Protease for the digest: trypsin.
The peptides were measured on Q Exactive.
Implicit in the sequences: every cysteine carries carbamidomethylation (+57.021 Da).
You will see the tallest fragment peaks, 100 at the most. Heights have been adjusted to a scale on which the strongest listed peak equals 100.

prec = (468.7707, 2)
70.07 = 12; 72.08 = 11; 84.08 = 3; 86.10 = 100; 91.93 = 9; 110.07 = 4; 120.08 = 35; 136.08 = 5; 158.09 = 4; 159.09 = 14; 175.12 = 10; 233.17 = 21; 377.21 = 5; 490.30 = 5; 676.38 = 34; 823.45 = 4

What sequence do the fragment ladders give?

For precursor m/z 468.7707 and charge 2+: neutral mass 935.527 Da.

y series, C-terminal end first, starting from the mass of water plus a proton (19.018):
y1 175.12: +156.10 = R
y3 377.21: +202.09 = tentatively A + M, or T + T, order unknown
y4 490.30: +113.09 = L/I
y5 676.38: +186.08 = W
y6 823.45: +147.07 = F
Last y ion to whole peptide (MH+): 113.08 = L/I

Together the steps give LFWL[gap 202.09]R, with each open stretch written as its mass. Leu and Ile weigh the same, so both are written L.

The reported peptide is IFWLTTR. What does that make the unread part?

202.09: TT, 202.095 by calculation
Calculated mass 935.523 Da; observed 935.527 Da.

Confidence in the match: secure
Annotation: 175.12 y1 +R, 377.21 y3 +TT, 490.30 y4 +L, 676.38 y5 +W, 823.45 y6 +F, 158.09 y1-NH3, 233.17 a2, 86.10 imm(L/I), 120.08 imm(F), 159.09 imm(W)